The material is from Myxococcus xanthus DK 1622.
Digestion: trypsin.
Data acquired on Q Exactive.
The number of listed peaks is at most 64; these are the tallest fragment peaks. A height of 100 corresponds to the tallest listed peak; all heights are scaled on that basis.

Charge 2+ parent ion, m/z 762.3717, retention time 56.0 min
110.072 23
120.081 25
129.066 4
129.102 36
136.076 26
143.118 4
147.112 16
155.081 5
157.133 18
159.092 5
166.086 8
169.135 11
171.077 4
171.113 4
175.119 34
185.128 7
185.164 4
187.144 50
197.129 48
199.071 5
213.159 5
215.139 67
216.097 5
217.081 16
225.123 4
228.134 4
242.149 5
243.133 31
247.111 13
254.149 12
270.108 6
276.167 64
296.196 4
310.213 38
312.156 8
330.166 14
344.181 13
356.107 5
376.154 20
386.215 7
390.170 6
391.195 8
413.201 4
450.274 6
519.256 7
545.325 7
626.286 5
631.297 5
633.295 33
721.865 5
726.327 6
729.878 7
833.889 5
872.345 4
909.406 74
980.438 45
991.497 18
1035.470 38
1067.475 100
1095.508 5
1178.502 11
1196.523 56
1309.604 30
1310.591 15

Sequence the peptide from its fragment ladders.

The precursor is at m/z 762.3717, its charge is 2+, and its neutral mass is 1522.729 Da.

From a start of water plus a proton (19.018), the y ions read from the C-terminal end:
y1 175.119: +156.101 = R
y2 276.167: +101.048 = T
y3 391.195: +115.028 = D
y4 519.256: +128.061 = Q
y5 633.295: +114.039 = N
y7 909.406: +276.111 = possibly E + F
y8 980.438: +71.032 = A
y9 1067.475: +87.037 = S
y10 1196.523: +129.048 = E
y11 1309.604: +113.081 = L/I
From: last y ion; to: whole peptide (MH+); difference: 214.13 = possibly L/I + T

Partial sequence: [214.13 Da]LESA[276.111 Da]NQDTR. Mass does not tell L from I, so L stands for either.

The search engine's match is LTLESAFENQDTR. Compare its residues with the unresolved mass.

214.13 = LT (calculated 214.132)
276.111 = FE (calculated 276.111)
Its calculated mass is 1522.726 Da, and the precursor gives 1522.729.

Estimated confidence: near certain, 99%
What each peak is: 175.119 [y1], 276.167 [y2], 391.195 [y3], 519.256 [y4], 633.295 [y5], 909.406 [y7], 980.438 [y8], 1067.475 [y9], 1196.523 [y10], 1309.604 [y11], 215.139 [b2], 1178.502 [y10-H2O], 197.129 [b2-H2O], 310.213 [b3-H2O], 187.144 [a2], 199.071 [int. ES-H2O], 217.081 [int. ES], 225.123 [int. LE-H2O], 243.133 [int. LE], 312.156 [int. LES-H2O], 330.166 [int. LES], 344.181 [int. TLE], 120.081 [immonium F]